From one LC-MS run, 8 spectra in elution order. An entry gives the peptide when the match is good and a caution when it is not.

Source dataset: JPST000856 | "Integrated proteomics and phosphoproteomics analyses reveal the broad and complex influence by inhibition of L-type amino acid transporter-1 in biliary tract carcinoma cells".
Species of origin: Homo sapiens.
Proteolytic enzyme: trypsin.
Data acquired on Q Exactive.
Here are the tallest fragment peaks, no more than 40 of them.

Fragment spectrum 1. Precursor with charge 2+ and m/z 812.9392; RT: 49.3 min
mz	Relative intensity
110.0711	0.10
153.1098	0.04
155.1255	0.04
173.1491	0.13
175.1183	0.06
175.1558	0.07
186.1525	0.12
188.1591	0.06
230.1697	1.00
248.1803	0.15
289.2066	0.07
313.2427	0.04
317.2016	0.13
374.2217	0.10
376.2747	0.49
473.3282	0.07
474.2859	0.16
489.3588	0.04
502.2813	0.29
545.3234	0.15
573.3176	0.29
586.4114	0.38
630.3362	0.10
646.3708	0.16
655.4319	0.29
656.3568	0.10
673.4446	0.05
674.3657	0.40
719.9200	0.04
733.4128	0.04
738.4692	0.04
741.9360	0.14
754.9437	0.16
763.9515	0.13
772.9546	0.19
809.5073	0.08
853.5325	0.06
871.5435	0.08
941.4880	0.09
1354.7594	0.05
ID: [TMT6plex]-SGQATPTS[Phospho]PIK[TMT6plex]
Posterior probability: 0.50
Not ruled out: [TMT6plex]-SGQATPT[Phospho]SPIK[TMT6plex] (prob. 0.25); [TMT6plex]-SGQAT[Phospho]PTSPIK[TMT6plex] (prob. 0.20)
Labelled peaks (first sequence): y1 (376.2747) | y2 (489.3588) | y3 (586.4114) | b1 (317.2016) | b2 (374.2217) | b3 (502.2813) | b4 (573.3176) | b5 (674.3657) | y4-H3PO4 (655.4319) | y6-H3PO4 (853.5325) | b5-H2O (656.3568) | b8-H3PO4 (941.4880) | a1 (289.2066) | a3 (474.2859) | a4 (545.3234) | a5 (646.3708) | prec-H3PO4++ (763.9515) | cleaved tag (230.1697)

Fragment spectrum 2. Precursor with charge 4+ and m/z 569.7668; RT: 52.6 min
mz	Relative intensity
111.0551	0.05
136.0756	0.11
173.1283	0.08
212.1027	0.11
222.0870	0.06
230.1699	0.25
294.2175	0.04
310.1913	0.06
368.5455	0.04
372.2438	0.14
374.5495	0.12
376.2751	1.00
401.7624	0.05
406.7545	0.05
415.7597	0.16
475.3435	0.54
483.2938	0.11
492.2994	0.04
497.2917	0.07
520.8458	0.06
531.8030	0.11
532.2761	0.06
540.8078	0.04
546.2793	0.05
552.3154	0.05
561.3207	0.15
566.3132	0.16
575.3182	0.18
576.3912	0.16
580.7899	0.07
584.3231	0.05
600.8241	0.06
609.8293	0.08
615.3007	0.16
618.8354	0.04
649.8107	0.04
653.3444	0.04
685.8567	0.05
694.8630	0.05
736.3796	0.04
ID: [TMT6plex]-K[TMT6plex]SS[Phospho]SYSSS[Phospho]S[Phospho]TTVK[TMT6plex]
Posterior probability: 0.15
Not ruled out: [TMT6plex]-K[TMT6plex]SS[Phospho]SYSSSS[Phospho]T[Phospho]TVK[TMT6plex] (prob. 0.10); [TMT6plex]-K[TMT6plex]SS[Phospho]SYS[Phospho]SSS[Phospho]TTVK[TMT6plex] (prob. 0.10); [TMT6plex]-K[TMT6plex]SS[Phospho]SYSSS[Phospho]ST[Phospho]TVK[TMT6plex] (prob. 0.05)
Labelled peaks (first sequence): y1 (376.2751) | y2 (475.3435) | y3 (576.3912) | b1++ (294.2175) | b5++ (546.2793) | b3-H3PO4++ (372.2438) | b4-H3PO4++ (415.7597) | b5-H3PO4++ (497.2917) | b6-H3PO4++ (540.8078) | b6-H2O++ (580.7899) | b7-H3PO4++ (584.3231) | imm(Y) (136.0756) | cleaved tag (230.1699)

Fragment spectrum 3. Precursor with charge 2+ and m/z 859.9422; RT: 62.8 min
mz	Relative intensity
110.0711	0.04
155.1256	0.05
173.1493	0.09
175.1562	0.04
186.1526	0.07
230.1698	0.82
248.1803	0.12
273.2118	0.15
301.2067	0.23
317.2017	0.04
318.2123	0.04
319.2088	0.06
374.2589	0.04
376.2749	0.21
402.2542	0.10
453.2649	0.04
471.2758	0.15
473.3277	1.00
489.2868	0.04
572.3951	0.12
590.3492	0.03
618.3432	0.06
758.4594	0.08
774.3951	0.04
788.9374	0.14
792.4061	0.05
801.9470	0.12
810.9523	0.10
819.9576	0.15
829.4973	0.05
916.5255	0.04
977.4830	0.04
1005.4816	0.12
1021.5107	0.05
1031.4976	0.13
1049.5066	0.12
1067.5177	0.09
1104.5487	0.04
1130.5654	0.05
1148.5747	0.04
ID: [TMT6plex]-ATSFS[Phospho]SAGEVPK[TMT6plex]
Posterior probability: 0.75
Not ruled out: [TMT6plex]-ATS[Phospho]FSSAGEVPK[TMT6plex] (prob. 0.20); [TMT6plex]-ATSFSS[Phospho]AGEVPK[TMT6plex] (prob. 0.05)
Labelled peaks (first sequence): y1 (376.2749) | y2 (473.3277) | y3 (572.3951) | y5 (758.4594) | y6 (829.4973) | y7 (916.5255) | b1 (301.2067) | b2 (402.2542) | b3 (489.2868) | b3-H2O (471.2758) | b4-H2O (618.3432) | b6-H3PO4 (792.4061) | b9-H3PO4 (1049.5066) | b10-H3PO4 (1148.5747) | a1 (273.2118) | a2 (374.2589) | prec-H3PO4++ (810.9523) | cleaved tag (230.1698)

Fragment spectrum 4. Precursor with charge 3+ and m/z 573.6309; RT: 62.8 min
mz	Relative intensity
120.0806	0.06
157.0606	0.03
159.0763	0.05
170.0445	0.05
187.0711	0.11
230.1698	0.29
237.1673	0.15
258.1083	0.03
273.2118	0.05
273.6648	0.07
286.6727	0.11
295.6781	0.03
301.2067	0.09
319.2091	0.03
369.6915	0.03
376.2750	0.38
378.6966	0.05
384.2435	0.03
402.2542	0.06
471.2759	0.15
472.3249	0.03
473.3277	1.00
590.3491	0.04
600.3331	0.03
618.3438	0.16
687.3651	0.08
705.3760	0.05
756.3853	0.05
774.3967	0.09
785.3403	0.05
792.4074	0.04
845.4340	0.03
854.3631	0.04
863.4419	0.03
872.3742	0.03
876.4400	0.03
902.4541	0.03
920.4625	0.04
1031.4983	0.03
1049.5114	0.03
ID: [TMT6plex]-ATS[Phospho]FSSAGEVPK[TMT6plex]
Posterior probability: 0.95
Backbone bonds with an ion: 4 of 11
Labelled peaks: y1 (376.2750) | y2 (473.3277) | y2++ (237.1673) | b1 (301.2067) | b2 (402.2542) | b2-H2O (384.2435) | b3-H3PO4 (471.2759) | b4-H3PO4 (618.3438) | b5-H3PO4 (705.3760) | b5-H2O (785.3403) | b6-H3PO4 (792.4074) | b6-H2O (872.3742) | b7-H3PO4 (863.4419) | b8-H3PO4 (920.4625) | b9-H3PO4 (1049.5114) | a1 (273.2118) | int(SA) (159.0763) | int(GE) (187.0711) | int(AGE) (258.1083) | imm(F) (120.0806) | cleaved tag (230.1698)

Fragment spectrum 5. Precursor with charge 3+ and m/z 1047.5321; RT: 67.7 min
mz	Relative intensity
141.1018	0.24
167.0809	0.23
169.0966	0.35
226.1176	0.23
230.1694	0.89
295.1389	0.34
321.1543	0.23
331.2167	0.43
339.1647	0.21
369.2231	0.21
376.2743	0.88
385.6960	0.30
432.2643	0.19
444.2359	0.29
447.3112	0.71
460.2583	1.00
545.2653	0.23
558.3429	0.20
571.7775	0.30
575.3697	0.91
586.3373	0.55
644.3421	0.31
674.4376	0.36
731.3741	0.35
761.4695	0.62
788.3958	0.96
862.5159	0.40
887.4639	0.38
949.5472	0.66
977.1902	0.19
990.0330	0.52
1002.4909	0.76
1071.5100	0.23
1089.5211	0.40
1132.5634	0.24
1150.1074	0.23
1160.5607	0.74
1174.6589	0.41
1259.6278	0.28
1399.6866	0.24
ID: [TMT6plex]-TQ[Deamidated]PSSGVDSAVGT[Phospho]LPATSPQSTSVQAK[TMT6plex]
Posterior probability: 0.90
Backbone bonds with an ion: 18 of 26
Labelled peaks: y1 (376.2743) | y2 (447.3112) | y3 (575.3697) | y4 (674.4376) | y5 (761.4695) | y6 (862.5159) | y7 (949.5472) | y9 (1174.6589) | b1 (331.2167) | b2 (460.2583) | b4 (644.3421) | b5 (731.3741) | b6 (788.3958) | b7 (887.4639) | b8 (1002.4909) | b9 (1089.5211) | b10 (1160.5607) | b11 (1259.6278) | y3-NH3 (558.3429) | b9-H2O (1071.5100) | b13-H3PO4 (1399.6866) | a2 (432.2643) | a10 (1132.5634) | int(PA-CO) (141.1018) | int(PA) (169.0966) | int(PQ) (226.1176) | cleaved tag (230.1694)

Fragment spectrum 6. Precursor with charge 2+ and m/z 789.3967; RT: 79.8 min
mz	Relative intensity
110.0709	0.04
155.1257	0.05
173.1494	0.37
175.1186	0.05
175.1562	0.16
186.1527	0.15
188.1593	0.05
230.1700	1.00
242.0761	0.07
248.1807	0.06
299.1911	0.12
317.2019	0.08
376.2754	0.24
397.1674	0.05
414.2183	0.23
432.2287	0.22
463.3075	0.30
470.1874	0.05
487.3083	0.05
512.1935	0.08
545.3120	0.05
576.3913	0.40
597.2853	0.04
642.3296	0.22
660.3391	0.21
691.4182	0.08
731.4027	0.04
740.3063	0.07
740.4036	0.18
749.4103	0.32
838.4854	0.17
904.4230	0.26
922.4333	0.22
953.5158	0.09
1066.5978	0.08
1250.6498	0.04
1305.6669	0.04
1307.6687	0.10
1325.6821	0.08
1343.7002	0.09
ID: [TMT6plex]-S[Phospho]DLDFDISK[TMT6plex]
Posterior probability: 0.99
Backbone bonds with an ion: 8 of 8
Labelled peaks: y1 (376.2754) | y2 (463.3075) | y3 (576.3913) | y4 (691.4182) | y5 (838.4854) | y6 (953.5158) | y7 (1066.5978) | b1 (397.1674) | b2 (512.1935) | b4 (740.3063) | b2-H3PO4 (414.2183) | b4-H3PO4 (642.3296) | b6-H3PO4 (904.4230) | a3 (597.2853) | prec-H3PO4++ (740.4036) | cleaved tag (230.1700)

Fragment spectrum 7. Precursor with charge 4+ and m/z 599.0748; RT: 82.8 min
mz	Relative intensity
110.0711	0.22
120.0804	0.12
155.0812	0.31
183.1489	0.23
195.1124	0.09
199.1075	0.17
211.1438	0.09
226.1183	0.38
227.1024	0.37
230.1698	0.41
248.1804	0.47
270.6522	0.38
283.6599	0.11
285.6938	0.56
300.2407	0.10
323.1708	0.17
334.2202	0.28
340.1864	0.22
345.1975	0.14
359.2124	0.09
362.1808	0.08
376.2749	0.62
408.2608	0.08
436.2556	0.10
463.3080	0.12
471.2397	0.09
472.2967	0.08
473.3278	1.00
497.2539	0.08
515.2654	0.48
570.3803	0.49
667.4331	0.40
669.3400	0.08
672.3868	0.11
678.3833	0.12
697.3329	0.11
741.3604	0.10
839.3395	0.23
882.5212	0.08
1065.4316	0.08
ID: [TMT6plex]-DTS[Phospho]PEPELLPGAPLPPPK[TMT6plex]
Posterior probability: 0.80
Not ruled out: [TMT6plex]-DT[Phospho]SPEPELLPGAPLPPPK[TMT6plex] (prob. 0.10)
Labelled peaks (first sequence): y1 (376.2749) | y2 (473.3278) | y3 (570.3803) | y3++ (285.6938) | y4 (667.4331) | y4++ (334.2202) | b1 (345.1975) | b5 (839.3395) | b7 (1065.4316) | b3-H3PO4 (515.2654) | b5-H3PO4 (741.3604) | int(PG) (155.0812) | int(LP-CO) (183.1489) | int(PP) (195.1124) | int(PE-CO) (199.1075) | int(LP) (211.1438) | int(PGA) (226.1183) | int(PE) (227.1024) | int(PGAP) (323.1708) | int(PEL) (340.1864) | int(PGAPL) (436.2556) | cleaved tag (230.1698)

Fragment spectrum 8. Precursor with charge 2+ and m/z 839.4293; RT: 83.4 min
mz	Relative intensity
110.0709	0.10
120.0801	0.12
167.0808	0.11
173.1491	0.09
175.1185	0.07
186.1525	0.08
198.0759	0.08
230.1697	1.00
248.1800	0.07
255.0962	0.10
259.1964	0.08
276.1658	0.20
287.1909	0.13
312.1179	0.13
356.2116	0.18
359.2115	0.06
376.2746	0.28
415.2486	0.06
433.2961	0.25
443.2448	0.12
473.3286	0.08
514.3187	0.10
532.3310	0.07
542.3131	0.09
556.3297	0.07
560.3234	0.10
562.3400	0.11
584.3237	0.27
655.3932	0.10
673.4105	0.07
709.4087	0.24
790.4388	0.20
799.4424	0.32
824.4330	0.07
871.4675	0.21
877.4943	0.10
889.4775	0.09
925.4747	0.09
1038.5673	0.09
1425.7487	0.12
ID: [TMT6plex]-GS[Phospho]SVLTDFEGK[TMT6plex]
Posterior probability: 0.85
Not ruled out: [TMT6plex]-GSS[Phospho]VLTDFEGK[TMT6plex] (prob. 0.15)
Backbone bonds with an ion: 8 of 10
Labelled peaks (first sequence): y1 (376.2746) | y2 (433.2961) | y3 (562.3400) | y4 (709.4087) | y5 (824.4330) | y6 (925.4747) | y7 (1038.5673) | b1 (287.1909) | b2-H3PO4 (356.2116) | b3-H3PO4 (443.2448) | b4-H3PO4 (542.3131) | b5-H3PO4 (655.3932) | b7-H3PO4 (871.4675) | a1 (259.1964) | prec-H3PO4++ (790.4388) | imm(F) (120.0801) | cleaved tag (230.1697)